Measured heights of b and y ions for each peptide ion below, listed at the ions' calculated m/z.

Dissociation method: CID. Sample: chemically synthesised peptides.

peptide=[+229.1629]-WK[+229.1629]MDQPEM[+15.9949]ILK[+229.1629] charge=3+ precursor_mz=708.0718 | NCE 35
376.276: 300 (y1)
488.291: 200 (y6++)
489.360: 400 (y2)
510.291: 3201 (b4++)
574.320: 600 (b5++)
602.444: 200 (y3)
687.368: 10000 (b7++)
749.479: 100 (y4)
760.886: 200 (b8++)
817.428: 200 (b9++)
853.983: 100 (y10++)
873.970: 200 (b10++)
975.575: 200 (y6)
1103.633: 400 (y7)
1147.633: 200 (b5)

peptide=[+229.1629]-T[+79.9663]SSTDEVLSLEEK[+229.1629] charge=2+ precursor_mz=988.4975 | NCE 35
376.276: 2800 (y1)
411.184: 800 (b1)
474.284: 300 (y6++)
498.216: 400 (b2)
505.318: 1100 (y2)
585.248: 500 (b3)
588.340: 200 (y8++)
634.361: 1899 (y3)
645.853: 200 (y9++)
686.296: 800 (b4)
696.377: 200 (y10++)
739.893: 1600 (y11++)
747.445: 1000 (y4)
783.409: 900 (y12++)
801.323: 3899 (b5)
834.477: 2600 (y5)
930.365: 10000 (b6)
947.561: 2400 (y6)
1029.434: 1100 (b7)
1046.630: 1200 (y7)
1142.518: 1100 (b8)
1175.672: 2800 (y8)
1229.550: 200 (b9)
1290.699: 400 (y9)
1342.634: 100 (b10)
1391.747: 300 (y10)
1471.677: 300 (b11)
1478.779: 400 (y11)
1565.811: 1500 (y12)
1600.719: 700 (b12)

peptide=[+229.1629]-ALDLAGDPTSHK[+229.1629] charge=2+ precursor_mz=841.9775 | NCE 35
301.207: 400 (b1)
376.276: 1100 (y1)
414.291: 500 (b2)
457.251: 100 (y6++)
513.335: 500 (y2)
529.318: 3799 (b3)
577.822: 100 (y9++)
600.367: 500 (y3)
642.402: 1100 (b4)
701.414: 200 (y4)
713.440: 1300 (b5)
770.461: 500 (b6)
798.467: 10000 (y5)
885.488: 8599 (b7)
913.494: 400 (y6)
970.516: 1100 (y7)
982.541: 100 (b8)
1041.553: 800 (y8)
1083.588: 200 (b9)
1154.637: 2200 (y9)
1170.620: 100 (b10)
1269.664: 500 (y10)
1307.679: 500 (b11)
1382.748: 300 (y11)

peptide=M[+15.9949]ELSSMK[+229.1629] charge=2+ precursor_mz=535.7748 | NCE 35
277.085: 3000 (b2)
376.276: 7402 (y1)
390.169: 6602 (b3)
397.736: 300 (y5++)
462.257: 300 (y6++)
477.201: 2500 (b4)
507.316: 4700 (y2)
564.233: 800 (b5)
594.348: 4299 (y3)
681.380: 10000 (y4)
695.274: 1801 (b6)
794.464: 3701 (y5)
923.507: 100 (y6)

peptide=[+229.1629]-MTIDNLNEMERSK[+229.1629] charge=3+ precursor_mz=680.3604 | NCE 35
310.208: 2827 (y3++)
361.211: 2391 (b1)
374.729: 217 (y4++)
376.276: 2827 (y1)
440.250: 6304 (y5++)
462.258: 2174 (b2)
463.308: 4348 (y2)
504.771: 1087 (y6++)
561.792: 1087 (y7++)
575.342: 2174 (b3)
618.334: 1740 (y8++)
619.409: 1305 (y3)
675.356: 3914 (y9++)
690.369: 9565 (b4)
732.869: 2827 (y10++)
748.451: 652 (y4)
789.411: 3696 (y11++)
804.412: 3044 (b5)
832.403: 1740 (b12++)
839.935: 10000 (y12++)
879.492: 652 (y5)
917.496: 2174 (b6)
1008.535: 435 (y6)
1031.539: 870 (b7)
1122.578: 870 (y7)
1160.582: 1957 (b8)
1291.622: 435 (b9)
1349.704: 217 (y9)
1420.665: 1305 (b10)

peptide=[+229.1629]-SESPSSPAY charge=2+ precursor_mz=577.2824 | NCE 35
182.081: 300 (y1)
253.118: 100 (y2)
350.171: 6899 (y3)
437.203: 500 (y4)
446.245: 200 (b2)
533.277: 800 (b3)
621.288: 700 (y6)
708.320: 100 (y7)
717.362: 500 (b5)
804.394: 10000 (b6)
972.484: 1300 (b8)

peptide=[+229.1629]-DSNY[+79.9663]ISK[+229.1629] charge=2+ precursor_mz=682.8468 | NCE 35
345.197: 10000 (b1)
376.276: 5801 (y1)
410.214: 200 (y4++)
432.229: 1700 (b2)
463.308: 3701 (y2)
467.236: 400 (y5++)
510.752: 500 (y6++)
546.272: 1801 (b3)
576.392: 3301 (y3)
789.302: 2200 (b4)
819.422: 1500 (y4)
902.386: 2200 (b5)
933.464: 1700 (y5)
989.418: 1500 (b6)
1020.496: 9399 (y6)

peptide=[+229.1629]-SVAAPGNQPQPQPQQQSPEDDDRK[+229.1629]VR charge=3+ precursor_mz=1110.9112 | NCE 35
317.202: 364 (b1)
394.277: 2181 (y4++)
416.271: 1273 (b2)
451.790: 2546 (y5++)
487.308: 3091 (b3)
509.304: 3274 (y6++)
558.345: 5093 (b4)
566.817: 728 (y7++)
631.445: 909 (y3)
679.865: 545 (y9++)
712.419: 364 (b6)
723.381: 364 (y10++)
787.546: 1818 (y4)
826.462: 1091 (b7)
851.440: 364 (y12++)
902.573: 1091 (y5)
954.521: 3818 (b8)
963.995: 909 (y14++)
1017.600: 909 (y6)
1051.573: 545 (b9)
1076.551: 1818 (y16++)
1132.627: 182 (y7)
1179.632: 1637 (b10)
1189.107: 3455 (y18++)
1310.157: 364 (y20++)
1338.668: 545 (y21++)
1350.644: 364 (b23++)
1387.194: 10000 (y22++)
1404.743: 1091 (b12)
1422.713: 2363 (y23++)
1458.231: 4182 (y24++)
1507.766: 1637 (y25++)
1529.273: 364 (b24++)
1578.807: 2727 (b25++)
1629.855: 364 (b14)
1757.913: 728 (b15)
1885.972: 364 (b16)
1926.983: 182 (y14)
1973.004: 182 (b17)

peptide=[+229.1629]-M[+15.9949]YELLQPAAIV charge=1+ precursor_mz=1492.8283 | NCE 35
669.312: 600 (b3)
782.396: 1000 (b4)
895.480: 2300 (b5)
1023.538: 10000 (b6)
1120.591: 100 (b7)
1191.628: 1000 (b8)
1262.665: 2500 (b9)
1375.749: 4600 (b10)